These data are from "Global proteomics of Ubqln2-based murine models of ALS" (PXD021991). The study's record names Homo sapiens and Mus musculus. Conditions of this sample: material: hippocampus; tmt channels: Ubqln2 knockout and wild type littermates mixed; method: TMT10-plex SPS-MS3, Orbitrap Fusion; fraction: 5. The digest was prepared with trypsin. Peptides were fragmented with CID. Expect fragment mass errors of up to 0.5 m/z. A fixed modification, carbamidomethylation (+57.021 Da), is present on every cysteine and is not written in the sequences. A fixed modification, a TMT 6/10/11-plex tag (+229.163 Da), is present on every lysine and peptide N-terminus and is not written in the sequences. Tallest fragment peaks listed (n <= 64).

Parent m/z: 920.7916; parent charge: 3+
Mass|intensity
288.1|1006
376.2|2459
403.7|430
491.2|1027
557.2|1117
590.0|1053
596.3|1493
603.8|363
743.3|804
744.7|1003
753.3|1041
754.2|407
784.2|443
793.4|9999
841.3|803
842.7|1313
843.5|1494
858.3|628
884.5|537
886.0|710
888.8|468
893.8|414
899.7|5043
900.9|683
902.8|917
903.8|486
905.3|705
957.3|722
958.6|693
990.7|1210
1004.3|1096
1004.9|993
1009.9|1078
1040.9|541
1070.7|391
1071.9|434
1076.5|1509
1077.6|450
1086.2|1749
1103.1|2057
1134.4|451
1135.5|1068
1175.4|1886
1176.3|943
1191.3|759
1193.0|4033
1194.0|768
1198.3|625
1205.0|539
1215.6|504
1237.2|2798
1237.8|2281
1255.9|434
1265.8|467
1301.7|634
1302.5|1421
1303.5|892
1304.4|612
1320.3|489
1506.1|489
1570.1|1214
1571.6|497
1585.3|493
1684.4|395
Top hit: TYGVRPSSETYDVYCYVDK
Chance of being right: 99%
PTMs: only the fixed ones
Elemental formula: C118[13C]8H188N26[15N]2O39S
Calculated monoisotopic mass: 2759.3518 Da
Explained intensity: 44%
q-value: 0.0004
Protein match: Aggrecan core protein (Acan, Q61282)
Precursor neutral mass: 2759.353 Da
Residues whose order the peaks leave open: Y2-R5, P6-S7, S8-E9, T10-D12, Y14-C15
Fragment matches:
  376.2 y1+
  403.7 b5++
  491.2 y2+
  590.0 y3+
  603.8 b9++
  753.3 y4+
  754.2 y4+ isotope
  793.4 b12++
  842.7 b13++ or y11++
  886.0 y12++
  990.7 b7+
  1004.3 b15++
  1076.5 y6+
  1086.2 b16++
  1135.5 b17++
  1175.4 y7+
  1176.3 y7+ isotope
  1193.0 b18++
  1215.6 y18++